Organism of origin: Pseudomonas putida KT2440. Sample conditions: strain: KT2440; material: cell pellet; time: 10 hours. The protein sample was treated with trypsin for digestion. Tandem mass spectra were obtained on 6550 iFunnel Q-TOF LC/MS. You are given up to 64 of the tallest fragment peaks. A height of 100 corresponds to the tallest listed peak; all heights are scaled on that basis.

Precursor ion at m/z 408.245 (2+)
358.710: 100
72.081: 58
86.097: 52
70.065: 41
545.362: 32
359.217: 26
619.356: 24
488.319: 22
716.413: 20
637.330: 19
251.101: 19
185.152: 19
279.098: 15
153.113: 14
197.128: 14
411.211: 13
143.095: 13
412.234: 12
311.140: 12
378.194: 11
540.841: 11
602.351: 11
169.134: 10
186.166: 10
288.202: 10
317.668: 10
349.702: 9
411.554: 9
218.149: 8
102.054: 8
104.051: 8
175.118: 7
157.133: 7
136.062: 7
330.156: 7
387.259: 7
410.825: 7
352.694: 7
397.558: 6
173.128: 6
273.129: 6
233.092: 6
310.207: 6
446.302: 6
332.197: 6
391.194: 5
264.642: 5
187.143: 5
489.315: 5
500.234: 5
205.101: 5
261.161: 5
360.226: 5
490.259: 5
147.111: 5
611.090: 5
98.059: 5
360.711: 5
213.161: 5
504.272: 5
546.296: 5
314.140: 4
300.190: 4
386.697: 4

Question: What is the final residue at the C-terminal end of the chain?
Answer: Arginine [R].

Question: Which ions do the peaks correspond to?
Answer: 175.118 y1 | 288.202 y2 | 488.319 y4 | 619.356 y5 | 716.413 y6 | 358.710 y6++ | 197.128 b2 | 349.702 y6-H2O++ | 411.211 b4-H2O | 169.134 a2 | 213.161 internal VI | 70.065 imm. P | 72.081 imm. V | 86.097 imm. L/I | 104.051 imm. M

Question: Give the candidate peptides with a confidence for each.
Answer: VPMTVIR (confidence 90%)

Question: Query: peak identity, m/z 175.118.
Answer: For m/z 175.118, the assignment is y1: the last residue (R), charge 1+.